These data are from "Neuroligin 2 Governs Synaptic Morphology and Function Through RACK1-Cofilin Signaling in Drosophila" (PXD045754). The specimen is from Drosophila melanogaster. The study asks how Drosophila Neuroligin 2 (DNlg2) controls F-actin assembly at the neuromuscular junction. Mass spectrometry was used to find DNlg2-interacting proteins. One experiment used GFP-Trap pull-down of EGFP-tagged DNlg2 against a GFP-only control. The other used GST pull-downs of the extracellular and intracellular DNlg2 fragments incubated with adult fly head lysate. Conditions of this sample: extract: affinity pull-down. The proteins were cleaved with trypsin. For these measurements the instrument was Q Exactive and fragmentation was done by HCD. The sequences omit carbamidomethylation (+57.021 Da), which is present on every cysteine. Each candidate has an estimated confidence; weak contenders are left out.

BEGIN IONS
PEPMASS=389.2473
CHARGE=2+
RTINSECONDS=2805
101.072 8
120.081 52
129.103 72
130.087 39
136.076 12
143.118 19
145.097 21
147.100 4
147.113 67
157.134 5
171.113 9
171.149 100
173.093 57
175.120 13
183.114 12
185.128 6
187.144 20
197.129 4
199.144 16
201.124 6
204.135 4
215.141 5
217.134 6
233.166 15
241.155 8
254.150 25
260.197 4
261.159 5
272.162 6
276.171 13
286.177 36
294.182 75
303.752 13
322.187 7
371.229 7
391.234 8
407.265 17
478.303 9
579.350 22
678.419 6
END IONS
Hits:
#1 VVTALFK (secure, 99%)
Error: +0.5 ppm | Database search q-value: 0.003 | Protein: Apolipophorins (apolpp, Q9V496) | Location: 1846-1852 | Measured neutral mass: 776.480 Da | Order not fixed by the main ion series: none
Assigned peaks: a_2 = 171.149; y_2 = 294.182; y_1-H2O = 129.103; y_1 = 147.113; int TA = 173.093; imm F = 120.081; y_1-NH3 = 130.087; int TAL = 286.177; int VTA-H2O = 254.150; y_5 = 579.350; int TA-CO = 145.097; y_3 = 407.265; b_2 = 199.144; int LF-CO = 233.166; y_2-H2O = 276.171; int VT-H2O = 183.114; y_4 = 478.303; b_4 = 371.229; int VTA = 272.162; y_6 = 678.419; int AL = 185.128; int VT = 201.124; int AL-CO = 157.134; int LF = 261.159